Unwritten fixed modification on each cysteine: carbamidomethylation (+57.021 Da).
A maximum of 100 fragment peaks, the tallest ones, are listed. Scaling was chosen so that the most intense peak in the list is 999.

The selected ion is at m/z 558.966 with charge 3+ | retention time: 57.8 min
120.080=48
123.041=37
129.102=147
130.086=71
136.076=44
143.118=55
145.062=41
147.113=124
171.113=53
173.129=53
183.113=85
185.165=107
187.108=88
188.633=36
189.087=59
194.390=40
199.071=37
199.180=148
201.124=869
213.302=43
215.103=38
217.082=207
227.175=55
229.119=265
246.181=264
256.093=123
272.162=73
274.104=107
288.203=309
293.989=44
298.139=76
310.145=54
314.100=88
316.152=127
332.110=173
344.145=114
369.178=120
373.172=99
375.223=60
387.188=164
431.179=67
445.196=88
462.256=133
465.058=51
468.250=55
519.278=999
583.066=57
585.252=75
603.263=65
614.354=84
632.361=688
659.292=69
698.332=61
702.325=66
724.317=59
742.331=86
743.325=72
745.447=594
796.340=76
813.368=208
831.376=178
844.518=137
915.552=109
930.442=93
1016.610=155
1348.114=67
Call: DLDTDVTAVLIGSEVK (very strong, 99%)
Modified residues: none | Monoisotopic mass: 1673.8723 Da | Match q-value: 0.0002 | From protein: Electron transfer flavoprotein FAD-binding domain protein (etfA, B0M9M9) | Protein's organism: Anaerostipes caccae | Observed mass: 1673.876 Da | Residues whose order the peaks leave open: D1-L2, D5-V6
Fragment ions: y1-H2O = 129.10, y1-NH3 = 130.09, AV-CO internal = 143.12, GS internal = 145.06, y1 = 147.11, AV internal = 171.11, DV-CO internal = 187.11, DT-CO internal = 189.09, DT-H2O internal = 199.07, LI-CO internal = 199.18, a2 = 201.12, DV internal = 215.10, DT internal = 217.08, LI internal = 227.18, b2 = 229.12, y2 = 246.18, GSE-H2O internal = 256.09, VTA internal = 272.16, GSE internal = 274.10, DTD-H2O internal = 314.10, a3 = 316.15, DTD internal = 332.11, b3 = 344.15, GSEV internal = 373.17, y3 = 375.22, DVTA internal = 387.19, DTDV internal = 431.18, b4 = 445.20, y4 = 462.26, y5 = 519.28, y6-H2O = 614.35, y6 = 632.36, b6 = 659.29, b7-H2O = 742.33, y7 = 745.45, b8-H2O = 813.37, b8 = 831.38, y8 = 844.52, y9 = 915.55, b9 = 930.44, y10 = 1016.61

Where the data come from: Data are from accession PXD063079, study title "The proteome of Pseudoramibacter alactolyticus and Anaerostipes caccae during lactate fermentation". Organisms in this study: Anaerostipes caccae and Pseudoramibacter alactolyticus. Conditions of this sample: material: cells; time: mid-exponential phase. enzyme=trypsin. Acquisition details: instrument Q Exactive, fragmentation HCD.